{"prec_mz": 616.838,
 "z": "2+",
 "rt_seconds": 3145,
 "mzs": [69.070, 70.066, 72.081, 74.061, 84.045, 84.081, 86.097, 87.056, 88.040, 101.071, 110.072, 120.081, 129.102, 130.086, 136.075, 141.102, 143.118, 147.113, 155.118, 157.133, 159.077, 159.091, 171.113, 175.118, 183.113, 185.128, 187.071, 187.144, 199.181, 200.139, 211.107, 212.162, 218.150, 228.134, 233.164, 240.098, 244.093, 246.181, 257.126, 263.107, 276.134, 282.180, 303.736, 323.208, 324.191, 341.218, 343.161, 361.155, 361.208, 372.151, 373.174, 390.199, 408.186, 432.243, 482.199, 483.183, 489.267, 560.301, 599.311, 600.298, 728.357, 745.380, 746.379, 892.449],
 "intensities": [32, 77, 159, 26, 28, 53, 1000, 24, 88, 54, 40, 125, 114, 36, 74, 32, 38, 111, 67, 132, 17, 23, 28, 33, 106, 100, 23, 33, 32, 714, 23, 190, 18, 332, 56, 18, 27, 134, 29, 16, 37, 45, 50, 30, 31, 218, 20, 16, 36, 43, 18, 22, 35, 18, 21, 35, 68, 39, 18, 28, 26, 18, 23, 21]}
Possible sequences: {"NLLFQQGADVK": "99%"}
Modified residues: none
Calculated monoisotopic mass: 1231.6561 Da
Bonds covered: 8 of 10
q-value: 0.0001
Neutral mass: 1231.661 Da
Residues whose order the peaks leave open: N1-L2
Fragment ions: 72.081 = V immonium, 84.045 = Q-NH3 immonium, 84.081 = K-NH3 immonium, 86.097 = L/I immonium, 87.056 = a1, 88.040 = D immonium, 101.071 = Q immonium, 120.081 = F immonium, 129.102 = y1-H2O, 130.086 = y1-NH3, 147.113 = y1, 159.077 = internal AD-CO, 187.071 = internal AD, 200.139 = a2, 211.107 = b2-NH3, 228.134 = b2, 244.093 = internal GAD, 246.181 = y2, 257.126 = internal QQ, 276.134 = internal FQ, 323.208 = b3-H2O, 324.191 = b3-NH3, 341.218 = b3, 343.161 = internal GADV, 361.208 = y3, 372.151 = internal QGAD, 432.243 = y4, 489.267 = y5, 600.298 = y6-NH3, 728.357 = y7-NH3, 745.380 = y7, 892.449 = y8

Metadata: The sample under study is from Fructobacillus tropaeoli. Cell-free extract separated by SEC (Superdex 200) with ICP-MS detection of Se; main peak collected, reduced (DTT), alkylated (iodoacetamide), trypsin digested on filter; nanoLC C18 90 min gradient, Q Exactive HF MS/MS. Sample conditions: strain: CRL 2034; material: cell-free extract; medium: MRSf; time: 24 h growth; extract: size-exclusion chromatography selenium peak fraction, trypsin digest. Cleaved with trypsin. The spectra come from Q Exactive HF, and fragmentation was by HCD.